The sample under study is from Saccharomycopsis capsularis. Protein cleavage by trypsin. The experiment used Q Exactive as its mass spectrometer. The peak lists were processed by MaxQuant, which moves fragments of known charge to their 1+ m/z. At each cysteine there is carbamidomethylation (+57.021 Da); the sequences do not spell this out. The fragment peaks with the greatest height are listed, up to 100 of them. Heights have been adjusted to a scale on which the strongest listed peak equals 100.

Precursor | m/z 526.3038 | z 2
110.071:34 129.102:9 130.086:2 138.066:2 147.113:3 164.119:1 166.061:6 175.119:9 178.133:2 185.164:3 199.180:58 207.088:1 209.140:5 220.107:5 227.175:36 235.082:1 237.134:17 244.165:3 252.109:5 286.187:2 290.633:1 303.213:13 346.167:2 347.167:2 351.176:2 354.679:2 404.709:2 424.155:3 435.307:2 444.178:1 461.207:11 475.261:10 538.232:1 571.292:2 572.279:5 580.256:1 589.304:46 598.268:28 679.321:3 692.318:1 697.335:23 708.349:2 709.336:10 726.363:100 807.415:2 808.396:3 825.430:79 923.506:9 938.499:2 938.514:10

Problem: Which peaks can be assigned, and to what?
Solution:
imm(H) 110.071
y1-H2O 129.102
y1-NH3 130.086
y1 147.113
a2 199.180
int(VH-CO) 209.140
b2 227.175
int(VH) 237.134
int(HN) 252.109
y2-NH3 286.187
y2 303.213
int(VHN) 351.176
y6-H2O^2 354.679
y7-NH3^2 404.709
int(HNGD) 424.155
y4 475.261
y5-H2O 571.292
y5-NH3 572.279
y5 589.304
y6-H2O 708.349
y6-NH3 709.336
y6 726.363
y7-H2O 807.415
y7-NH3 808.396
y7 825.430
y8 938.514

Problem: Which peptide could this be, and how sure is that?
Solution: IIVHNGDRK, probability 0.99

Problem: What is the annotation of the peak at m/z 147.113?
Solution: The peak at m/z 147.113 belongs to y1, i.e. the last residue (K), charge 1+.

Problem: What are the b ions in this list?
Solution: b2.